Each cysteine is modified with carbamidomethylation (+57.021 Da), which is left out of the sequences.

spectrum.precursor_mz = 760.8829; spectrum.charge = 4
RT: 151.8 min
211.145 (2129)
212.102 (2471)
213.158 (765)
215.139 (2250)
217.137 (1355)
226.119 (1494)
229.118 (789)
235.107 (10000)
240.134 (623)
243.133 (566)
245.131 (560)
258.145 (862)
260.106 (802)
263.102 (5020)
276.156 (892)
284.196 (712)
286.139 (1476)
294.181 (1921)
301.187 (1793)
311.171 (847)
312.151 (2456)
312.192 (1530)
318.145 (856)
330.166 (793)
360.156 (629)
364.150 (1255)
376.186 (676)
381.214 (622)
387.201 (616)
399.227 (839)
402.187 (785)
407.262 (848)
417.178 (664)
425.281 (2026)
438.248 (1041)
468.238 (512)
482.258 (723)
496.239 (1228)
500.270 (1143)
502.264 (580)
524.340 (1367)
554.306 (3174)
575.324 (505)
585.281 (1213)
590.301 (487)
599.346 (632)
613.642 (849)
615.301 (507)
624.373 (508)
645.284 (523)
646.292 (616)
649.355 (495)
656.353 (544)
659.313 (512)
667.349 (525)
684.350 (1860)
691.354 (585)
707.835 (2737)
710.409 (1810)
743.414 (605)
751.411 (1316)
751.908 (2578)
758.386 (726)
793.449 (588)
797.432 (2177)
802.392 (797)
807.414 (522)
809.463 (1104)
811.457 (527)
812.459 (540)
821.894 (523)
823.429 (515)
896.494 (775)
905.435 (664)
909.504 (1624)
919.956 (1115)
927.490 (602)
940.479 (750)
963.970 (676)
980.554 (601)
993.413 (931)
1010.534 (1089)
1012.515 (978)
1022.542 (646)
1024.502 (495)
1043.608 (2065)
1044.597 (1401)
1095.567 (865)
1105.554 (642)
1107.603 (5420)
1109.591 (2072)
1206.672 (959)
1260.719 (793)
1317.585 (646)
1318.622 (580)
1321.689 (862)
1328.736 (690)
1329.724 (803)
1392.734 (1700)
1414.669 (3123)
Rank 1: MLDAVIDFLPSPVDIPPVKGVDESDDEK (90%)
Modified residues: none; Chemical formula: C135H214N30O47S; Calculated monoisotopic mass: 3039.4998 Da; Bonds covered: 10 of 27; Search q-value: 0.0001; Source protein: Elongation factor G 1 (fusA1, Q1LI29); Position in protein: 278-305; Protein's organism: Cupriavidus metallidurans; Observed mass: 3039.502 Da
Fragment matches: y13 (1414.669); y13^2 (707.835); a2 (217.137); y17^2 (919.956); y9 (993.413); y2 (276.156); y2-H2O (258.145); y17^3 (613.642); b7 (758.386); b8 (905.435); b3 (360.156); b2 (245.131); y15^2 (821.894); y12^2 (659.313)

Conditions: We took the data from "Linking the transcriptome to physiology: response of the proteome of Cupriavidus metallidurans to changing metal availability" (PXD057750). Species sampled: Cupriavidus metallidurans CH34. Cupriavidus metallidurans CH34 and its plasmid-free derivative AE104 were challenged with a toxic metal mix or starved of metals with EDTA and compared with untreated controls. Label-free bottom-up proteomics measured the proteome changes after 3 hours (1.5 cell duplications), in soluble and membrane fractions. Sample details: medium: Tris-buffered mineral salt medium with sodium gluconate. Protease used: trypsin. The peptide ions were fragmented by HCD; the mass spectrometer was Orbitrap Exploris 480.